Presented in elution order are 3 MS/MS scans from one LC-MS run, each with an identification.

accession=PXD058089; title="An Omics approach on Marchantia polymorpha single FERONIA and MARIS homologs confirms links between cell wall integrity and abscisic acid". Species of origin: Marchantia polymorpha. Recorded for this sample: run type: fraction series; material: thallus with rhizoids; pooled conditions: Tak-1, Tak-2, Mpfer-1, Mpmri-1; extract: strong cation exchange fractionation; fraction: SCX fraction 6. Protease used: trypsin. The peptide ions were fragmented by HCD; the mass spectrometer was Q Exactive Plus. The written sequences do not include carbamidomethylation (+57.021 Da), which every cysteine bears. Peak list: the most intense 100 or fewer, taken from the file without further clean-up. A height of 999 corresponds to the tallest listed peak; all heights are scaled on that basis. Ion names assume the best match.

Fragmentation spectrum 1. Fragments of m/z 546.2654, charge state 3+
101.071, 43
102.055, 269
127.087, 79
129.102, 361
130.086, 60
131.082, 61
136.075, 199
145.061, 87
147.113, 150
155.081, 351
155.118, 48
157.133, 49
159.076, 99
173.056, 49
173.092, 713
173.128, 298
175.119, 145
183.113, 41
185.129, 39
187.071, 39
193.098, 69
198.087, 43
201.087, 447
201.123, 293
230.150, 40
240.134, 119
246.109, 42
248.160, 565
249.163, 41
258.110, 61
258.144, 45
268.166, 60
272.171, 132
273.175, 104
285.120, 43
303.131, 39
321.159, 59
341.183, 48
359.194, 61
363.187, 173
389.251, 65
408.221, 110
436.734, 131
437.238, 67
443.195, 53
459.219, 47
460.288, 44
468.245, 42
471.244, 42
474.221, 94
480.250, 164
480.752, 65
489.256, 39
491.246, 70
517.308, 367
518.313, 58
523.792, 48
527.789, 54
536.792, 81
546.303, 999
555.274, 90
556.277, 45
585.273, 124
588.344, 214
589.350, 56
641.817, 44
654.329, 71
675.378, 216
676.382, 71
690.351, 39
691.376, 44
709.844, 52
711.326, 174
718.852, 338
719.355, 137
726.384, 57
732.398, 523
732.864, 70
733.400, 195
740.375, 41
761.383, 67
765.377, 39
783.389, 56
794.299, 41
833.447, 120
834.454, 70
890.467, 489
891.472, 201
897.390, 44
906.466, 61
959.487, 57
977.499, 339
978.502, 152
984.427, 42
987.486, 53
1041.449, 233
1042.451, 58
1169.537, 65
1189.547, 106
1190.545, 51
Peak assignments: {"147.113": "y1 +K", "248.160": "y2 +T", "363.187": "y3 +N[Deamidated]", "491.246": "y4 +Q", "711.326": "y6 +GY", "897.390": "y8 +GE", "984.427": "y9 +S", "1041.449": "y10 +G", "1169.537": "y11 +K", "585.273": "y11++", "641.817": "y12++ +L", "690.351": "y13++ +P", "718.852": "y14++ +G", "201.087": "b2 +AE", "258.110": "b3 +G", "468.245": "b5 +PL", "129.102": "y1-H2O", "130.086": "y1-NH3", "230.150": "y2-H2O", "474.221": "y4-NH3", "709.844": "y14-H2O++", "173.092": "a2", "268.166": "internal-GPL", "101.071": "imm Q", "102.055": "imm E", "136.075": "imm Y", "249.163": "y2 13C", "719.355": "y14++ 13C", "1042.451": "y10 13C"}
Putative peptide: AEGPLKGSGEGYQN[Deamidated]TK, almost certain, 99%
Formula: C69H109N19O27 | Protein's organism: Marchantia polymorpha

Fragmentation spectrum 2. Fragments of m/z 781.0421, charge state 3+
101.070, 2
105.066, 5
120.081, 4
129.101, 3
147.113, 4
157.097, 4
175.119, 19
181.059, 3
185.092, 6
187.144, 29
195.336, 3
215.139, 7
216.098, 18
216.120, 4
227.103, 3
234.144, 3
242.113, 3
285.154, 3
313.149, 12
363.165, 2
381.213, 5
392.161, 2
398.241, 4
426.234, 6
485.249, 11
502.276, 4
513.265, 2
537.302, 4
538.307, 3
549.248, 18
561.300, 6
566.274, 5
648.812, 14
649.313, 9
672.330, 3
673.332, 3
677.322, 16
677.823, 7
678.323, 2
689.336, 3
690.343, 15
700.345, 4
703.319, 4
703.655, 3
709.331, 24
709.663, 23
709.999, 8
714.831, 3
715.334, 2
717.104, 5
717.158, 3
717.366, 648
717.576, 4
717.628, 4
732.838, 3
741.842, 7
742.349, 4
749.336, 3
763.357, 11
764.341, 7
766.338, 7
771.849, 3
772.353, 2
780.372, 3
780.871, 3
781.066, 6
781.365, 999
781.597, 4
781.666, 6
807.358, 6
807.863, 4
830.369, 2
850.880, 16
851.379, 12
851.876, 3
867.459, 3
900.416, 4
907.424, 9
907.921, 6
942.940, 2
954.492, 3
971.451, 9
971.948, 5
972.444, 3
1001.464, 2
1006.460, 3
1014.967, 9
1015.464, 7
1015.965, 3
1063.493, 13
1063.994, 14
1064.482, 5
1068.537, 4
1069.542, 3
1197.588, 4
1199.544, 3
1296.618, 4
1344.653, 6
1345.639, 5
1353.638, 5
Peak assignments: {"175.119": "y1 +R", "561.300": "y5", "763.357": "y7 +SD", "900.416": "y8 +H", "1001.464": "y9 +T", "1296.618": "y12 +PPT", "648.812": "y12++", "1353.638": "y13 +G", "677.322": "y13++", "741.842": "y14++ +E", "807.358": "y15++ +M", "850.880": "y16++ +S", "907.424": "y17++ +L", "942.940": "y18++ +A", "971.451": "y19++ +G", "1014.967": "y20++ +S", "1063.493": "y21++ +P", "709.331": "y21+++", "215.139": "b2 +TL", "732.838": "y14-H2O++", "1006.460": "y20-NH3++", "381.213": "b4-H2O", "187.144": "a2", "649.313": "y12++ 13C", "677.823": "y13++ 13C", "678.323": "y13++ 13C2", "709.663": "y21+++ 13C", "709.999": "y21+++ 13C2", "742.349": "y14++ 13C", "807.863": "y15++ 13C", "851.379": "y16++ 13C", "851.876": "y16++ 13C2", "907.921": "y17++ 13C", "971.948": "y19++ 13C", "972.444": "y19++ 13C2", "1015.464": "y20++ 13C", "1015.965": "y20++ 13C2", "1063.994": "y21++ 13C"}
Putative peptide: TLPSGALSMEGPPTTHSDTGIDR selected as M+1, highly likely, 90%
Formula: C97H158N28O37S | Protein's organism: Marchantia polymorpha

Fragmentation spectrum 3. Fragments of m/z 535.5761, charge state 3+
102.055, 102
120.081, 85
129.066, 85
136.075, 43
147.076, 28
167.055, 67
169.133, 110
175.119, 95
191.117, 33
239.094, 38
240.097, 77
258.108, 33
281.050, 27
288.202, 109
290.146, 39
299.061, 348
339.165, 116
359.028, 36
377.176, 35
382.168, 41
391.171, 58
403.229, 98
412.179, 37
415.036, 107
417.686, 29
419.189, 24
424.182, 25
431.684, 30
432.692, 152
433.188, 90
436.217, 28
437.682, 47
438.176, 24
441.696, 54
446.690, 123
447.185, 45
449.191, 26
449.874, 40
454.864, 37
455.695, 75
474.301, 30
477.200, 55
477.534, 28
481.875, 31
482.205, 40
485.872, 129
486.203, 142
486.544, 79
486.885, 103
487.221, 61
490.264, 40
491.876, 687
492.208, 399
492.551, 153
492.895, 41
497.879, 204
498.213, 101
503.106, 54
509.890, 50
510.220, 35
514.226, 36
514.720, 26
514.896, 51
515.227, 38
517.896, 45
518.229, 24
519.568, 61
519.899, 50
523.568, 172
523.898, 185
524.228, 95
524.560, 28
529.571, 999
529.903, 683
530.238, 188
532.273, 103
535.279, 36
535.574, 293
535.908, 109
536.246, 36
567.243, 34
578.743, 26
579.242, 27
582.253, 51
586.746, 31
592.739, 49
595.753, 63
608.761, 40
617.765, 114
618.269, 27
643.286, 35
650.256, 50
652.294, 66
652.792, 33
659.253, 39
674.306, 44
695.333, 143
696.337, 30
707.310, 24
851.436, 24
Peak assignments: {"288.202": "y2 +RL", "403.229": "y3 +D", "532.273": "y4 +E", "695.333": "y5 +Y", "567.243": "y9++", "617.765": "y10++ +T", "412.179": "y10+++", "674.306": "y11++ +I", "449.874": "y11+++", "258.108": "b2 +EQ", "339.165": "y5-H2O++", "608.761": "y10-H2O++", "240.097": "b2-H2O", "102.055": "a1", "529.571": "precursor-H2O+++", "535.574": "precursor+++", "136.075": "imm Y", "529.903": "precursor-H2O+++ 13C", "530.238": "precursor-H2O+++ 13C2", "535.908": "precursor+++ 13C", "536.246": "precursor+++ 13C2", "618.269": "y10++ 13C", "696.337": "y5 13C"}
Putative peptide: EQITALSEYEDRL and a calcium ion in place of two protons (+37.947 Da), position not fixed by the fragments, highly likely, 90%
Protein's organism: Marchantia polymorpha